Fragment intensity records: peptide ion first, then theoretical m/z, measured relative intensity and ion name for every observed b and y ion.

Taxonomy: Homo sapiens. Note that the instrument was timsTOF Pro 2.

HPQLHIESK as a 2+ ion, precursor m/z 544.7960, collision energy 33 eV
[
(476.26 34) b4
(476.27 69) y4
(613.32 49) b5
(613.33 100) y5
(726.41 52) y6
(854.47 73) y7
(855.45 69) b7
(942.48 12) b8
(951.53 66) y8
]

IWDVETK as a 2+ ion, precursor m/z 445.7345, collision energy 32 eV
[
(248.16 37) y2
(300.17 19) b2
(415.20 32) b3
(476.27 100) y4
(591.30 50) y5
(777.38 19) y6
]

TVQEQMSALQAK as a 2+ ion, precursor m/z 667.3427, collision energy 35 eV
[
(329.18 92) b3
(346.21 74) y3
(458.22 100) b4
(459.29 30) y4
(530.33 19) y5
(617.36 23) y6
(748.40 61) y7
(876.46 59) y8
(1005.50 48) y9
(1133.56 39) y10
]

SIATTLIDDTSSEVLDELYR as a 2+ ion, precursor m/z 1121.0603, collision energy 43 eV
[
(338.18 100) y2
(373.21 34) b4
(451.27 33) y3
(474.26 36) b5
(580.31 58) y4
(587.34 75) b6
(695.34 27) y5
(700.42 52) b7
(808.42 58) y6
(907.49 75) y7
(1031.53 11) b10
(1118.56 35) b11
(1123.56 49) y9
(1205.59 77) b12
(1210.59 46) y10
(1311.64 60) y11
(1433.70 33) b14
(1541.70 58) y13
(1654.78 24) y14
]

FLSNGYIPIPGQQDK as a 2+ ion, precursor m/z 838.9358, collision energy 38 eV
[
(261.16 45) b2
(348.19 40) b3
(518.26 41) y4
(519.26 28) b5
(575.28 12) y5
(672.33 74) y6
(682.32 30) b6
(785.42 20) y7
(795.40 43) b7
(882.47 100) y8
(995.55 25) y9
(1005.54 26) b9
(1158.62 48) y10
(1159.61 25) b11
(1215.64 17) y11
(1329.68 29) y12
(1415.73 13) b13
(1416.71 20) y13
]

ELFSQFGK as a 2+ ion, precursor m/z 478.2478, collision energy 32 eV
[
(351.20 100) y3
(390.20 43) b3
(479.26 40) y4
(566.29 83) y5
(713.36 54) y6
(826.45 25) y7
]

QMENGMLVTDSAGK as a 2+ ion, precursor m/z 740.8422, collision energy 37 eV
[
(477.23 33) y5
(503.19 75) b4
(560.21 31) b5
(578.28 100) y6
(677.35 87) y7
(790.43 50) y8
(804.34 40) b7
(903.41 42) b8
(921.47 82) y9
(978.49 38) y10
(1092.54 67) y11
(1221.58 21) y12
]

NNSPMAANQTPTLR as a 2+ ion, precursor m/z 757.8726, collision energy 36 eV
[
(486.30 83) y4
(544.22 56) b5
(829.45 100) y7
(900.49 28) y8
(971.53 12) y9
(1126.49 79) b11
(1199.62 14) y11
(1340.63 45) b13
]

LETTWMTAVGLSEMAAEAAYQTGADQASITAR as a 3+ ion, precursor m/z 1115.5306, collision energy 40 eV
[
(347.20 100) y3
(460.29 74) y4
(547.32 90) y5
(609.81 87) y12^2
(618.36 70) y6
(762.35 88) b6
(826.90 52) y16^2
(861.44 36) y8
(863.40 71) b7
(897.93 49) y18^2
(932.48 62) y9
(934.43 71) b8
(989.50 80) y10
(1027.98 61) y20^2
(1033.50 51) b9
(1071.49 11) y21^2
(1090.52 60) b10
(1090.55 87) y11
(1156.54 58) y23^2
(1218.61 29) y12
(1357.64 62) y27^2
(1381.67 29) y13
(1523.74 89) y15
(1551.73 49) y30^2
]